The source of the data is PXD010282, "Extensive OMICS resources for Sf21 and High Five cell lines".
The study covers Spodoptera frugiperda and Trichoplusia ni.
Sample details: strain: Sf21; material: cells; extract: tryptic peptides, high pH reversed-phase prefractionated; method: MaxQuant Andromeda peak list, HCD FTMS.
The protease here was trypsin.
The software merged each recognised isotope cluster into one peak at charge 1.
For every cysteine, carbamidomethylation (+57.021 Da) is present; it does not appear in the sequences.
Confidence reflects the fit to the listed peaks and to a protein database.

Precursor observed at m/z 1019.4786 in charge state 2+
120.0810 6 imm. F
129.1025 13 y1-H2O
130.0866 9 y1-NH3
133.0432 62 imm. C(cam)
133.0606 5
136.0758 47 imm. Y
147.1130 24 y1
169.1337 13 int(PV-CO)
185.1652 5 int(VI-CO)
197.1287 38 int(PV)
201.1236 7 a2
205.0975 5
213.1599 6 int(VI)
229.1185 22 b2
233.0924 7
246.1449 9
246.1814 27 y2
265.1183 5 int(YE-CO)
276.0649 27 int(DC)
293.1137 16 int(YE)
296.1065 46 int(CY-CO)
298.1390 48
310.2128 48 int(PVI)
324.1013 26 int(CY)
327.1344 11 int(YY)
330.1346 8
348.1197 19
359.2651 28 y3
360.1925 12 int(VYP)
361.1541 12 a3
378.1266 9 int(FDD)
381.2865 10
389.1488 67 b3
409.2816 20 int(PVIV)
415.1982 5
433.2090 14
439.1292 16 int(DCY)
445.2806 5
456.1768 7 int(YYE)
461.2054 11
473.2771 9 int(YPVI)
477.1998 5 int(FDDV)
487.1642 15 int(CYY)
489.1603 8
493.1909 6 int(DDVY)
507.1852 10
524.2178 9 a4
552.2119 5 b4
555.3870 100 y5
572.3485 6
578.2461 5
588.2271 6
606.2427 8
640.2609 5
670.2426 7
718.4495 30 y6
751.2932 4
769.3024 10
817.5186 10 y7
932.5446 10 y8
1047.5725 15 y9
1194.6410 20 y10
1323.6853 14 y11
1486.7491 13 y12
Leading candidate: LDCYYEFDDVYPVIVK
Conf.: confident
Modifications: only the fixed ones
Chemical formula: C96H136N18O29S
Precursor mass error: -0.7 ppm
Cleavages seen: 13 of 15
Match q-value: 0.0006
Observed mass: 2036.943 Da